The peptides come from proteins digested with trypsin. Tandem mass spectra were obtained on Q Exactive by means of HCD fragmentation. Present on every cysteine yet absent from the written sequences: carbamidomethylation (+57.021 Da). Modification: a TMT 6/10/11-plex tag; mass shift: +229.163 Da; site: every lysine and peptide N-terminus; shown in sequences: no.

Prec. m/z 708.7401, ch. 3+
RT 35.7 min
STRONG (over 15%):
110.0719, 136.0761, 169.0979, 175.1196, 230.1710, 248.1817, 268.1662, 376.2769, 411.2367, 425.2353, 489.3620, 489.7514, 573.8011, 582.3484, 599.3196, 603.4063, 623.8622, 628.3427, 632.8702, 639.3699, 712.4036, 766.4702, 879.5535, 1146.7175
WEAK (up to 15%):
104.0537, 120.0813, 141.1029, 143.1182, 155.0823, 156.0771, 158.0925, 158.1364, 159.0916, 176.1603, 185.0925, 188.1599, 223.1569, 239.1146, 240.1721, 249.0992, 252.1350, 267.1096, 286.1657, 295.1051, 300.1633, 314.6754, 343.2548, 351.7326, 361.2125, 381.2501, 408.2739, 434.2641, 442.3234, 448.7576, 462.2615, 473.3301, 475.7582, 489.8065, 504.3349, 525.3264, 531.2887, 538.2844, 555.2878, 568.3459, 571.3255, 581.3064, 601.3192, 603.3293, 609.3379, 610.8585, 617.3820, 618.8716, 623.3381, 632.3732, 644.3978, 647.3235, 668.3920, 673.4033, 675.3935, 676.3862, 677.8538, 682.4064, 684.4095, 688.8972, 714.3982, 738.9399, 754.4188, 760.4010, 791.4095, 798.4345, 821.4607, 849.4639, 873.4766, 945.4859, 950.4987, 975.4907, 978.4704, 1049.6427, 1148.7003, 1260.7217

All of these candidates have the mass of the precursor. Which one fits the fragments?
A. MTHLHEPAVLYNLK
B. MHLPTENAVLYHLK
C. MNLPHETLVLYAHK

A, which is MTHLHEPAVLYNLK.

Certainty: almost certain, 99%
Peak annotations:
imm(H)	110.0719
cleaved tag	230.1710
b4	712.4036
b3	599.3196
y1	376.2769
y4	766.4702
b6²⁺	489.7514
y3	603.4063
y5	879.5535
imm(Y)	136.0761
b5²⁺	425.2353
int(PA)	169.0979
b8²⁺	573.8011
int(PAV)	268.1662
y8	1146.7175
y2	489.3620
b7²⁺	538.2844
b5	849.4639
a3	571.3255
a4	684.4095
b2	462.2615
int(HE)	267.1096
int(HE-H2O)	249.0992
int(PA-CO)	141.1029
b3²⁺	300.1633
int(TH)	239.1146
b9²⁺	623.3381
b1	361.2125
imm(M)	104.0537
b3-H2O	581.3064
a2	434.2641
int(PAVL)	381.2501